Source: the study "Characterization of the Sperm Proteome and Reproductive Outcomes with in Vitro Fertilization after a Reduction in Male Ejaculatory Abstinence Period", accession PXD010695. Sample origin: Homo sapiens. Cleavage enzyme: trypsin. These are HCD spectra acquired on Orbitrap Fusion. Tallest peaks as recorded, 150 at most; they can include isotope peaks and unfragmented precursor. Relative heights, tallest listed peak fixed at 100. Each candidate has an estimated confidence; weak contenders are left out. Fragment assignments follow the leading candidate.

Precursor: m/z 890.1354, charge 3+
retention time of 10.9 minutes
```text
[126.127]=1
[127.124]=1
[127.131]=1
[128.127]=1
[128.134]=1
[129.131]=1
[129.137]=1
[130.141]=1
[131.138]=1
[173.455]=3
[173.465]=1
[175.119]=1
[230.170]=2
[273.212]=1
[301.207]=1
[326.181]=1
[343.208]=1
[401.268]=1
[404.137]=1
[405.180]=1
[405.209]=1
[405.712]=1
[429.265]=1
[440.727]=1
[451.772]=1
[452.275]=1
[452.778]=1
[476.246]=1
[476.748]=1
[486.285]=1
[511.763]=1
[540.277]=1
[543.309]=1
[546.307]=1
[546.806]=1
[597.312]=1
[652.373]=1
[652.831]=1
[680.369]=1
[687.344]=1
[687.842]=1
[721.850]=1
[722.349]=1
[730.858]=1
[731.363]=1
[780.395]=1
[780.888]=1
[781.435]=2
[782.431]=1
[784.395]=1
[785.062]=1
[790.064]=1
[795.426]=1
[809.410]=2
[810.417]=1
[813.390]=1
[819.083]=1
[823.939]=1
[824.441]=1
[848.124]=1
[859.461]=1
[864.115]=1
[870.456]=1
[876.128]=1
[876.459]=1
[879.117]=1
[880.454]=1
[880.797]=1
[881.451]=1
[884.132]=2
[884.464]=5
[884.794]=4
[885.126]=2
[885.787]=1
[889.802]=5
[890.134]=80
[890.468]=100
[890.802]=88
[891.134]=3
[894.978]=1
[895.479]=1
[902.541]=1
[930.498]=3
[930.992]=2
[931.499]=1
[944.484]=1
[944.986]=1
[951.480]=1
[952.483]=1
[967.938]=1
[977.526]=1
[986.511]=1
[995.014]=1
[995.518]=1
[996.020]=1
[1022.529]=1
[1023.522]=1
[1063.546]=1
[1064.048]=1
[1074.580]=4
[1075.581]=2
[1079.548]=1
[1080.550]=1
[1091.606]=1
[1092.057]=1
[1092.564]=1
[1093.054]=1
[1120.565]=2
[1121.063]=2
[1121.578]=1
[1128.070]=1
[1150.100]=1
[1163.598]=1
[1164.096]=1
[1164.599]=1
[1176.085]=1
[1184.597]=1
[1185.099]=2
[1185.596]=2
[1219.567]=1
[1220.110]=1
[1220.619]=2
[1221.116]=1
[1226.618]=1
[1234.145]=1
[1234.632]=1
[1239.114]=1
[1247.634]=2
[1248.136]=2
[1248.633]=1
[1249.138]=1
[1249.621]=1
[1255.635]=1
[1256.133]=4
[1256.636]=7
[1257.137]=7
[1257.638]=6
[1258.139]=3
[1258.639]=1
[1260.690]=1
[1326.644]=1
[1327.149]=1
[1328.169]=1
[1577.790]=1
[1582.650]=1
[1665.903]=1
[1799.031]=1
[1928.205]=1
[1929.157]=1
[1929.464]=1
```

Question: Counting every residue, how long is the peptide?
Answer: 26 residues.

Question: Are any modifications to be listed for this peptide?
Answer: Yes, the peptide bears a TMT 6/10/11-plex tag on the N-terminus.

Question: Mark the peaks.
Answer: 175.119 is y1 +R, 343.208 is y3 +PA, 781.435 is y8, 1091.606 is y11 +PGR, 546.307 is y11(2+), 795.426 is y16(2+), 823.939 is y17(2+) +G, 859.461 is y18(2+) +A, 894.978 is y19(2+) +A, 930.498 is y20(2+) +A, 995.014 is y21(2+) +E, 1063.546 is y22(2+) +H, 1092.057 is y23(2+) +G, 1120.565 is y24(2+) +G, 1184.597 is y25(2+) +Q, 790.064 is y25(3+), 301.207 is b1 +(+229.16)-A, 429.265 is b2 +Q, 486.285 is b3 +G, 543.309 is b4 +G, 680.369 is b5 +H, 809.410 is b6 +E, 405.209 is b6(2+), 880.454 is b7 +A, 440.727 is b7(2+), 951.480 is b8 +A, 476.246 is b8(2+), 1022.529 is b9 +A, 511.763 is b9(2+), 1079.548 is b10 +G, 540.277 is b10(2+), 652.831 is b12(2+) +PQ, 1577.790 is b15 +SSV, 944.484 is b18(2+) +PGR, 1128.070 is b22(2+), 1163.598 is b23(2+) +A, 1247.634 is b25(2+) +PA, 326.181 is y3-NH3, 977.526 is y10-NH3, 1074.580 is y11-NH3, 1260.690 is y13-NH3, 986.511 is y21-NH3(2+), 1176.085 is y25-NH3(2+), 687.344 is b13-H2O(2+), 730.858 is b14-H2O(2+), 780.395 is b15-H2O(2+), 1239.114 is b25-NH3(2+), 273.212 is a1, 401.268 is a2, 652.373 is a5, 884.132 is precursor-H2O(3+), 884.464 is precursor-NH3(3+), 890.134 is precursor(3+), 230.170 is intact tag, 126.127 is tag reporter, 127.124 is tag reporter, 127.131 is tag reporter, 128.127 is tag reporter, 128.134 is tag reporter, 129.131 is tag reporter, 129.137 is tag reporter, 130.141 is tag reporter, 131.138 is tag reporter, 405.712 is b6(2+)+i, 476.748 is b8(2+)+i, 546.806 is y11(2+)+i, 687.842 is b13-H2O(2+)+i, 731.363 is b14-H2O(2+)+i, 782.431 is y8+i, 810.417 is b6+i, 824.441 is y17(2+)+i, 881.451 is b7+i, 884.794 is precursor-NH3(3+)+i, 885.126 is precursor-NH3(3+)+2i, 890.468 is precursor(3+)+i, 890.802 is precursor(3+)+2i, 891.134 is precursor(3+)+3i, 895.479 is y19(2+)+i, 930.992 is y20(2+)+i, 931.499 is y20(2+)+2i, 944.986 is b18(2+)+i, 952.483 is b8+i, 995.518 is y21(2+)+i, 996.020 is y21(2+)+2i, 1064.048 is y22(2+)+i, 1075.581 is y11-NH3+i, 1080.550 is b10+i, 1092.564 is y23(2+)+i, 1121.063 is y24(2+)+i, 1164.096 is b23(2+)+i, 1164.599 is b23(2+)+2i, 1185.099 is y25(2+)+i, 1185.596 is y25(2+)+2i, 1248.136 is b25(2+)+i, 1248.633 is b25(2+)+2i, 1249.138 is b25(2+)+3i

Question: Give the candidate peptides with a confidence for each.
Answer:
- (+229.16)-AQGGHEAAAGPQSSVPGRPAQAAPAR | 0.99